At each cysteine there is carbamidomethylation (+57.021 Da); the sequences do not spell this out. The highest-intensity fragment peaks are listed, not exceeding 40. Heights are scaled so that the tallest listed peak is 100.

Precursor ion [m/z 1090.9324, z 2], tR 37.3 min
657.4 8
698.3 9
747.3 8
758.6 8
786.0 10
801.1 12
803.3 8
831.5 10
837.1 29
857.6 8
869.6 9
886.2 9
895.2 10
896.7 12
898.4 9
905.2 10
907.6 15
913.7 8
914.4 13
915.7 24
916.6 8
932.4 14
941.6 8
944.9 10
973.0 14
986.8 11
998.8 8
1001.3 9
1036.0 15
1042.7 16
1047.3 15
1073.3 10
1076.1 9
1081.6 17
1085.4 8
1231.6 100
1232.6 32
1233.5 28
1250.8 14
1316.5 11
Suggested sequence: DDAEESSSEPEEENVGNDTK (toss-up)
Measured neutral mass: 2179.850 Da
Peak assignments: y7 747.3, b8-H2O 803.3, b9-H2O 932.4, b10 1047.3, y11 1231.6, y11 isotope 1232.6

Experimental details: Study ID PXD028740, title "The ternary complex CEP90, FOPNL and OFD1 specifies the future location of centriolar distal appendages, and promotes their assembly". Taxon: Homo sapiens. The sample: strain: HEK293 Flp-In T-REx; material: centrosome-nucleus complexes; extract: streptavidin pull-down (BioID). Protease used: trypsin. Data were collected with CID fragmentation on Orbitrap Fusion. Expect fragment mass errors of up to 0.5 m/z.